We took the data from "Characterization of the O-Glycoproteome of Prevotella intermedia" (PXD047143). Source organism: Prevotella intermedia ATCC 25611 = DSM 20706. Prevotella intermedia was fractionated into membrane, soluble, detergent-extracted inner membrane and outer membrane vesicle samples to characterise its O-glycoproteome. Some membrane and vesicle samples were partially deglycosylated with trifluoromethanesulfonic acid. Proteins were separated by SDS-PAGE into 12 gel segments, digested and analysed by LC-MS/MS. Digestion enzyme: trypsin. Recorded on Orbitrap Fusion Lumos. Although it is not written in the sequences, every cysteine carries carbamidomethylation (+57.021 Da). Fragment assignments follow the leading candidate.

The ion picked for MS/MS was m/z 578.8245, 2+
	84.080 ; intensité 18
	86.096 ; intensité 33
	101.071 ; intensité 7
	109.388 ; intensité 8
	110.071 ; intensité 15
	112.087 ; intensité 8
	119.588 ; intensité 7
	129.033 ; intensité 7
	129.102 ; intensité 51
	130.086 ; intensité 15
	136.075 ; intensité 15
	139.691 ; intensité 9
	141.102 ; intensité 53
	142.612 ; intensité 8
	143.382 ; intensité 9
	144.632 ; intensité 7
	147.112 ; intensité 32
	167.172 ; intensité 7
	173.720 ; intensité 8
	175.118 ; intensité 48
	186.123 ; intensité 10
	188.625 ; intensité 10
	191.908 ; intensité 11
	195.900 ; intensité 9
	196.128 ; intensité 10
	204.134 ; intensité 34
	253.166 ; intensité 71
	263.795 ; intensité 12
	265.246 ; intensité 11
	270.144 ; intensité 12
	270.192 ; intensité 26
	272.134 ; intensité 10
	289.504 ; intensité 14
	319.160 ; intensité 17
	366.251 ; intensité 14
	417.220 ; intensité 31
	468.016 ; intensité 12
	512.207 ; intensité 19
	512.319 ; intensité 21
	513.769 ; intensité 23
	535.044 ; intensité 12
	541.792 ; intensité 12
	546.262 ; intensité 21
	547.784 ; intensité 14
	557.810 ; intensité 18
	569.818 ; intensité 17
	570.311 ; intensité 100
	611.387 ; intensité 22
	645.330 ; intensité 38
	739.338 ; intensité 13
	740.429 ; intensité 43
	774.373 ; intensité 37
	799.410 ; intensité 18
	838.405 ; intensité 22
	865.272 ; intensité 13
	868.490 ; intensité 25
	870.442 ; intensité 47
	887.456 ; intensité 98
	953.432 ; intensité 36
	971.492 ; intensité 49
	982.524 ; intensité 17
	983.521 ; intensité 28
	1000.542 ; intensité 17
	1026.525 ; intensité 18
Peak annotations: y1 +R at 175.118, y3 +QN at 417.220, y4 +E at 546.262, y5 +V at 645.330, y6 +E at 774.373, y7 +L at 887.456, b2 +IR at 270.192, b4 +LE at 512.319, b5 +V at 611.387, b6 +E at 740.429, b7 +Q at 868.490, b8 +N at 982.524, y2-NH3 at 272.134, y8-NH3 at 1026.525, y8-NH3 2+ at 513.769, b2-NH3 at 253.166, b3-NH3 at 366.251, p-H2O 2+ at 569.818, p-NH3 2+ at 570.311, imm(L/I) at 86.096, imm(Q) at 101.071, imm(R-NH3) at 112.087
Interpretation: IRLEVEQNR
Confidence: 99%
Mods: none
Calculated mass: 1155.6360 Da
Error: -1.4 ppm
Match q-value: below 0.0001
Precursor neutral mass: 1155.634 Da
Residues whose order the peaks leave open: I1-R2